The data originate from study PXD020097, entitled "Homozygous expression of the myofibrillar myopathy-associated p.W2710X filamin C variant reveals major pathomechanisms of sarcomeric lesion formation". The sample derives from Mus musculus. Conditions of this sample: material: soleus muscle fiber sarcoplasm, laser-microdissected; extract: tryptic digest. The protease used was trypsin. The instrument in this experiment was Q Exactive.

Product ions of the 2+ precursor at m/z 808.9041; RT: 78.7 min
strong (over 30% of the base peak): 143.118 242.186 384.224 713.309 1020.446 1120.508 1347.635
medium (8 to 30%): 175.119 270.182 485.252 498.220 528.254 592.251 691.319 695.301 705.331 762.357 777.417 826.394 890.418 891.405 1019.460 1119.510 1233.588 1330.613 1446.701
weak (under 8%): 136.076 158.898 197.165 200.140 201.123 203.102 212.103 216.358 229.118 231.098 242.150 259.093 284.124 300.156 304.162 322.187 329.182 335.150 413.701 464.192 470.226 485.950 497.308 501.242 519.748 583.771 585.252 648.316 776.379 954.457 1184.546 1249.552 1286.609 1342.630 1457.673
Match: [+57.0215]-IVNLTENAGYYFR
Assignment confidence: likely
Runners-up: -
Assignments: 136.076 [Imm-Y], 143.118 [a1], 175.119 [y1], 203.102 [int TE-CO], 231.098 [int TE], 242.186 [a2], 270.182 [b2], 322.187 [y2], 329.182 [int NLT], 384.224 [b3], 485.252 [y3], 497.308 [b4], 648.316 [y4], 705.331 [y5], 776.379 [y6], 890.418 [y7], 1019.460 [y8], 1120.508 [y9], 1233.588 [y10], 1330.613 [y11-NH3], 1347.635 [y11], 1446.701 [y12]